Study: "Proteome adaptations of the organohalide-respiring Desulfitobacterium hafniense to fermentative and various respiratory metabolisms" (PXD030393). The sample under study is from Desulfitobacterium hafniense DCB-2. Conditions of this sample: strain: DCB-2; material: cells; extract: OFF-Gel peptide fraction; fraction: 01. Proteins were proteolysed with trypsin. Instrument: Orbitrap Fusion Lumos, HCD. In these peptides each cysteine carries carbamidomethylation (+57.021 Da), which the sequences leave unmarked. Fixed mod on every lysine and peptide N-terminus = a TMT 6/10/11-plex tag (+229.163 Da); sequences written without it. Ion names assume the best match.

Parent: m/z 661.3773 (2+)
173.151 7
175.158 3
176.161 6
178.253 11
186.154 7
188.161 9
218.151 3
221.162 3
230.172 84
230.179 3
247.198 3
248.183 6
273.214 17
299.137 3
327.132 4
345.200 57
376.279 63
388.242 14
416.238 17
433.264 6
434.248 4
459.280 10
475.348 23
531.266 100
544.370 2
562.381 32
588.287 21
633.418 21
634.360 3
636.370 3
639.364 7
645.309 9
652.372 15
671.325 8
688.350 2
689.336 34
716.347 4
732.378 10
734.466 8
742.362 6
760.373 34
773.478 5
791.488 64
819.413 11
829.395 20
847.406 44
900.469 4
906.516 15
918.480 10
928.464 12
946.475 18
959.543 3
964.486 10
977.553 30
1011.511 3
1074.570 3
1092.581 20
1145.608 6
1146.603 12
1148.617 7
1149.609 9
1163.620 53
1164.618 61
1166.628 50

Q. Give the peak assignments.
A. 376.279 (y(1)), 475.348 (y(2)), 562.381 (y(3)), 633.418 (y(4)), 734.466 (y(5)), 791.488 (y(6)), 906.516 (y(7)), 977.553 (y(8)), 345.200 (b(1)), 416.238 (b(2)), 531.266 (b(3)), 588.287 (b(4)), 689.336 (b(5)), 760.373 (b(6)), 847.406 (b(7)), 946.475 (b(8)), 544.370 (y(3)-H2O), 773.478 (y(6)-H2O), 959.543 (y(8)-H2O), 671.325 (b(5)-H2O), 742.362 (b(6)-H2O), 829.395 (b(7)-H2O), 928.464 (b(8)-H2O), 388.242 (a(2)), 732.378 (a(6)), 819.413 (a(7)), 918.480 (a(8)), 652.372 (p-H2O 2+), 230.172 (intact tag)

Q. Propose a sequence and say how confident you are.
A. N(+0.98)ADGTASVK (99%)

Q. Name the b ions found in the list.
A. b1, b2, b3, b4, b5, b6, b7 and b8.